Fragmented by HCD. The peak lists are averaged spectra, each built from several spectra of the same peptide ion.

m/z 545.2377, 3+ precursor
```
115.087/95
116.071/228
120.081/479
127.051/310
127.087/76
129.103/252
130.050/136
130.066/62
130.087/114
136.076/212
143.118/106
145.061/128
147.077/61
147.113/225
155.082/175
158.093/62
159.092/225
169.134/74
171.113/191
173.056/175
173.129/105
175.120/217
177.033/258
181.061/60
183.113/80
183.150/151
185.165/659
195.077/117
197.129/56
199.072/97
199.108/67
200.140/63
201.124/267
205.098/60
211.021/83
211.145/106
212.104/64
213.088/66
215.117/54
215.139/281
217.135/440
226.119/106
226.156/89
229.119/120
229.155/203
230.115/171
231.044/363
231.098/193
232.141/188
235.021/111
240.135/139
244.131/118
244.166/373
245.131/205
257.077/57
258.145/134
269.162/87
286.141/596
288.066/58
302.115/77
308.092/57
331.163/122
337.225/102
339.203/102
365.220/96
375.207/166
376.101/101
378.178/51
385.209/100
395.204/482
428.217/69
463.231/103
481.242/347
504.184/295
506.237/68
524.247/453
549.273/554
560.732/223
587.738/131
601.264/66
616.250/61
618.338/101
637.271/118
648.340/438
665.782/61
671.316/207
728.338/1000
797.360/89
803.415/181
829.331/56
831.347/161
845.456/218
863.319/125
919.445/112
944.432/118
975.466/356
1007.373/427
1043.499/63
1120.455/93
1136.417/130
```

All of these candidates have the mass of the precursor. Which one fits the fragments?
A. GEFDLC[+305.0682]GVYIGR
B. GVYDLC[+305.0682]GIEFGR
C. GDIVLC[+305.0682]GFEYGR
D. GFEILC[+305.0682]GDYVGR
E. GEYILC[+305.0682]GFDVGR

C, i.e. GDIVLC[+305.0682]GFEYGR. b and y ions with a match: 2 for A, 2 for B, 10 for C, 3 for D and 3 for E.

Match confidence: 99%
Labelled peaks:
120.081	immonium F
136.076	immonium Y
145.061	a2
158.093	y1-NH3
173.056	b2
175.120	y1
215.117	y2-NH3
232.141	y2
258.145	a3
286.141	b3
378.178	y3-NH3
385.209	b4
395.204	y3
506.237	y4-H2O
524.247	y4
616.250	y8-H2O²⁺
665.782	y9-H2O²⁺
671.316	y5
728.338	y6
1136.417	y7